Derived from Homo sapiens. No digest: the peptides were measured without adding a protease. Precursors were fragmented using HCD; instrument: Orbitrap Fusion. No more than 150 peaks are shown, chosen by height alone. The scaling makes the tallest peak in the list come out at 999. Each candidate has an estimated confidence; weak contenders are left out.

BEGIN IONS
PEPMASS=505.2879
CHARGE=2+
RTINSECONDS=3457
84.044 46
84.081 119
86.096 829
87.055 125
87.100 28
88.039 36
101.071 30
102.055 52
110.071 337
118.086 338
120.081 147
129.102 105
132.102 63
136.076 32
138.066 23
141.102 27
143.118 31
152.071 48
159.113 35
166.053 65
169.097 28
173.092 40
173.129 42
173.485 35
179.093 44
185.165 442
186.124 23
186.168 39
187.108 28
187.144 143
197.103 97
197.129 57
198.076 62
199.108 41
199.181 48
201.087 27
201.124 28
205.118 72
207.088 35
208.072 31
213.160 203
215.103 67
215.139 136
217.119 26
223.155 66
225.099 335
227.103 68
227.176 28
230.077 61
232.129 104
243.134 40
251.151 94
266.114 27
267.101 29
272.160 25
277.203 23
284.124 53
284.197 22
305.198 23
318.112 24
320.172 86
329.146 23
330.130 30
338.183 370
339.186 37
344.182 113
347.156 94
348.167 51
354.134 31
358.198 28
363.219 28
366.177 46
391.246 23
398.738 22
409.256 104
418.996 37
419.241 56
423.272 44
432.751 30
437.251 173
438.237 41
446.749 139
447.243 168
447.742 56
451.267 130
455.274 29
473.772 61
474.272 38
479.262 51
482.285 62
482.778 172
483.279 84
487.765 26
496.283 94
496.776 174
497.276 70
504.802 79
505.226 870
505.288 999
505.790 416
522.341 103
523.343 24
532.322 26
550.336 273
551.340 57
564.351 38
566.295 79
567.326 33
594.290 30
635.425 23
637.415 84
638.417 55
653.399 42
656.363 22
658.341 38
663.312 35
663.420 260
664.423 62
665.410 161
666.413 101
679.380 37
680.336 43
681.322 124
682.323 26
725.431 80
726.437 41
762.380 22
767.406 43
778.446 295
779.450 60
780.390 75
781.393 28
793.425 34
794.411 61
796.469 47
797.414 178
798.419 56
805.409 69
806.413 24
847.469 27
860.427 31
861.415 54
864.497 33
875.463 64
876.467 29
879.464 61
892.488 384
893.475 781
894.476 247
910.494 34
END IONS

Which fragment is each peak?
- 118.09: y1 +V
- 232.13: y2 +N
- 347.16: y3 +D
- 797.41: y7
- 910.49: y8 +I
- 213.16: b2 +VI
- 437.25: b4 +SH
- 550.34: b5 +L
- 663.42: b6 +I
- 778.45: b7 +D
- 892.49: b8 +N
- 446.75: b8^2
- 215.10: y2-NH3
- 329.15: y3-H2O
- 330.13: y3-NH3
- 780.39: y7-NH3
- 893.48: y8-NH3
- 447.24: y8-NH3^2
- 419.24: b4-H2O
- 532.32: b5-H2O
- 875.46: b8-NH3
- 438.24: b8-NH3^2
- 185.17: a2
- 409.26: a4
- 522.34: a5
- 635.43: a6
- 864.50: a8
- 496.28: prec-H2O^2
- 496.78: prec-NH3^2
- 505.29: prec^2
- 173.13: int(IS-CO)
- 197.10: int(SH-CO)
- 199.18: int(LI-CO)
- 201.12: int(IS)
- 207.09: int(SH-H2O)
- 223.16: int(HL-CO)
- 225.10: int(SH)
- 227.18: int(LI)
- 230.08: int(DN)
- 251.15: int(HL)
- 320.17: int(ISH-H2O)
- 338.18: int(ISH)
- 451.27: int(ISHL)
- 479.26: int(HLID)
- 86.10: imm L/I
- 87.06: imm N
- 88.04: imm D
- 110.07: imm H
- 87.10: imm L/I 13C
- 186.17: a2 13C
- 339.19: int(ISH) 13C
- 447.74: y8-NH3^2 13C
- 497.28: prec-NH3^2 13C
- 505.79: prec^2 13C
- 523.34: a5 13C
- 551.34: b5 13C
- 664.42: b6 13C
- 779.45: b7 13C
- 781.39: y7-NH3 13C
- 798.42: y7 13C
- 876.47: b8-NH3 13C
- 894.48: y8-NH3 13C

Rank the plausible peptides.
VISHLIDNV
Estimated confidence: confident, 99%

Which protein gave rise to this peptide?
1-phosphatidylinositol 4,5-bisphosphate phosphodiesterase eta-1 (PLCH1, Q4KWH8), residues 1176 to 1184.